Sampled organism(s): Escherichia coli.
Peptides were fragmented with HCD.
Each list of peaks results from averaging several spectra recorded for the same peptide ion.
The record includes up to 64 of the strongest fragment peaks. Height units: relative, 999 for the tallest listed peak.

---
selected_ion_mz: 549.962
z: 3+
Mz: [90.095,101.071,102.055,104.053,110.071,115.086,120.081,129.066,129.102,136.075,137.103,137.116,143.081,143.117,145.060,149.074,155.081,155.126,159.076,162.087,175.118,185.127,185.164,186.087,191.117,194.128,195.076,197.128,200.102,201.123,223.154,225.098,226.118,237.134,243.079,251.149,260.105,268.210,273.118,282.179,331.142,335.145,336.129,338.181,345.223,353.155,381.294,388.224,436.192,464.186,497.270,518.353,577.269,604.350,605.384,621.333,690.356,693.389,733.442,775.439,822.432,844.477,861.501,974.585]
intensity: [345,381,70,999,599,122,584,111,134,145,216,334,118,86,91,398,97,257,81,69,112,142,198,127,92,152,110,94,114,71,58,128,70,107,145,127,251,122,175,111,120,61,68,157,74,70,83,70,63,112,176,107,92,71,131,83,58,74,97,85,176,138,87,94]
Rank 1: MQAASGQLQQSHLLK(+8.01) [very strong, 99%]
Modified residues: a heavy SILAC label on K15
Bonds covered: 10 of 14
From protein: Large ribosomal subunit protein uL29 (rpmC, P0A7M6)
Protein positions: 30-44
Species: Escherichia coli
Order not fixed by the main ion series: M1-Q2, A4-Q7
Peaks accounted for:
101.071 → imm Q
104.053 → imm M
110.071 → imm H
137.116 → y1-H2O
155.126 → y1
243.079 → b2-NH3
260.105 → b2
268.210 → y2
273.118 → int. SGQ
331.142 → b3
335.145 → int. QSH-H2O
338.181 → int. SHL
353.155 → int. QSH
381.294 → y3
518.353 → y4
605.384 → y5
733.442 → y6
844.477 → y7-NH3
861.501 → y7
974.585 → y8